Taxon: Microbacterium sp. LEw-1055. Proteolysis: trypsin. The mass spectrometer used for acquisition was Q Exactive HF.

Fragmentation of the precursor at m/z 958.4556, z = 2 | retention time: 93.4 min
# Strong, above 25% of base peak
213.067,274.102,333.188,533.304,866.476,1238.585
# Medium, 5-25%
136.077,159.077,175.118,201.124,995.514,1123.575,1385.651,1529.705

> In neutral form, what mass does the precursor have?
1914.897 Da, found by subtracting 1.00728 from the m/z and multiplying the difference by 2.

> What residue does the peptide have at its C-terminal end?
It is arginine (R).

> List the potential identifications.
TGDLGSFDQEGYLSITGR
Estimated confidence: almost certain

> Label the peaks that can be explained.
m/z 136.077: immonium Y
m/z 159.077: b2+
m/z 175.118: y1+
m/z 201.124: internal LS
m/z 274.102: b3+
m/z 333.188: y3+
m/z 533.304: y5+
m/z 866.476: y8+
m/z 995.514: y9+
m/z 1123.575: y10+
m/z 1238.585: y11+
m/z 1385.651: y12+
m/z 1529.705: y14+

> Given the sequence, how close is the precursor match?
Calculated m/z 958.4552 implies an error of +0.4 ppm.

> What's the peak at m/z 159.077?
Assignment for m/z 159.077: b2+, i.e. the first 2 residues (TG), charge 1+.